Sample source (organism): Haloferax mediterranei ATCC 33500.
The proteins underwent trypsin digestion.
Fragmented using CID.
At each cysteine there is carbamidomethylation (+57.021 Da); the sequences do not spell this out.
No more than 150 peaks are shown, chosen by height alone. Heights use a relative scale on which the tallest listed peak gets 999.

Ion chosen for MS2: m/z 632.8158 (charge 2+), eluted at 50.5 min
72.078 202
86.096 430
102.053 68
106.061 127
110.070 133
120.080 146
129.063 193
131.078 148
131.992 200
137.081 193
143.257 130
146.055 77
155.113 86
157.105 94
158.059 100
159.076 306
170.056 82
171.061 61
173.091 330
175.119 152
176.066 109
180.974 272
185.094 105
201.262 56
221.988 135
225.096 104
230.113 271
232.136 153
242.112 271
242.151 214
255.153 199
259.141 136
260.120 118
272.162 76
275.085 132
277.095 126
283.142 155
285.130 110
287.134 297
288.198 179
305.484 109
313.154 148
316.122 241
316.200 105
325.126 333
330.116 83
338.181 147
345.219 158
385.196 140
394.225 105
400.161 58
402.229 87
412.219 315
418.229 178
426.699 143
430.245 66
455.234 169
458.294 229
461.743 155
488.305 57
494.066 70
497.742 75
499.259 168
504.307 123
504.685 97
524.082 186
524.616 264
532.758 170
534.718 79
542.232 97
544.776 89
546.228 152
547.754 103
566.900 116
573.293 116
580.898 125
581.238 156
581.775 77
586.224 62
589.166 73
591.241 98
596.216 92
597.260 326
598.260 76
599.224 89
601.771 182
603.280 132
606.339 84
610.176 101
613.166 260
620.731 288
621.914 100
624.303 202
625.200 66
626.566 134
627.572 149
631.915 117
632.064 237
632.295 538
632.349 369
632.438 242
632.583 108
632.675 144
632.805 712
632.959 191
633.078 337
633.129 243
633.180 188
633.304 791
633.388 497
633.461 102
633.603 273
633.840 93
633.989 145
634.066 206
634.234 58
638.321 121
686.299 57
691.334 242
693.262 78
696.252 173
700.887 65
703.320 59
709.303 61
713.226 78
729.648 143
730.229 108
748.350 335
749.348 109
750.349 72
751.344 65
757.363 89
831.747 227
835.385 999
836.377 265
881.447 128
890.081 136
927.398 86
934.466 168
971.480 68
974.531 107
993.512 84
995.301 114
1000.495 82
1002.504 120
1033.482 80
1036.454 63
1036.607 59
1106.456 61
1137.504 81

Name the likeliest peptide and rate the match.
TGATVSGCLWGR
Conf.: probable, 90%

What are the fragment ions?
86.096 [L/I immonium], 159.076 [b2], 175.119 [y1], 230.113 [b3], 272.162 [int. ATV], 313.154 [b4-H2O], 412.219 [b5-H2O], 632.805 [parent(2+)], 691.334 [y5], 748.350 [y6], 749.348 [y6+i], 750.349 [y6+2i], 835.385 [y7], 1033.482 [b10]